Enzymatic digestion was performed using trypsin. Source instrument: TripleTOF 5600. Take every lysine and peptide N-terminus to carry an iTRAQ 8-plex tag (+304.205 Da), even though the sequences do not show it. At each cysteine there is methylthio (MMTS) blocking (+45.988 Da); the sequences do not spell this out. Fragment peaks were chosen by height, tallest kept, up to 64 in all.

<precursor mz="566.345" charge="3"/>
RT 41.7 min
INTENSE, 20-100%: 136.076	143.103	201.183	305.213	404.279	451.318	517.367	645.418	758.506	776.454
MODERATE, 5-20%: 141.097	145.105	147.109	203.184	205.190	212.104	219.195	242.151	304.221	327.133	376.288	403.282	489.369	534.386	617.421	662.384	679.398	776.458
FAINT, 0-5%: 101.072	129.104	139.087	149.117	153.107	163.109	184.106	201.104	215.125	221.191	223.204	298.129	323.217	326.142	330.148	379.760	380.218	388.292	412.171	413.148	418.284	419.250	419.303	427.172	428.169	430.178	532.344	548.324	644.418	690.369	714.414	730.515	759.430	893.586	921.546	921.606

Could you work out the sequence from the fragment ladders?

The precursor m/z of 566.345 at charge 3+ translates to a neutral mass of 1696.013 Da.

y-ion series, C-terminus onward, starting at 19.018 (water plus a proton):
y1 451.318: +432.300 = K(+304.21)
y3 679.398: +228.080 = possibly M + P, or N + N
y4 776.458: +97.060 = P
Last y -> MH+ (whole peptide): 920.56 = an unresolved gap

In the b series, reading runs from the N-terminus and begins at a proton (1.007):
b1 404.279: +403.272 = V with the terminal +304.21
b2 517.367: +113.088 = L/I
b3 645.418: +128.051 = Q
b4 758.506: +113.088 = L/I

Across the two ladders, b 758.506 to the complement of y 776.458: 163.06 = Y

Partial sequence: VLQLYP(228.080 Da)K. L is written for L/I.

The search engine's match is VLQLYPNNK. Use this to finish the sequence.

228.080 = NN (calculated 228.086)
Calculated mass 1696.013 Da; observed 1696.013 Da.

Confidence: 99%
Interpreted peaks: imm Q at 101.07; imm Y at 136.08; PN-CO internal at 184.11; PN internal at 212.10; LQ internal at 242.15; intact tag at 305.21; a1 at 376.29; y4-NH3 2+ at 380.22; b1 at 404.28; y1 at 451.32; a2 at 489.37; b2 at 517.37; y2-NH3 at 548.32; a3 at 617.42; b3 at 645.42; y3-NH3 at 662.38; y3 at 679.40; a4 at 730.52; b4 at 758.51; y4-NH3 at 759.43; y4 at 776.46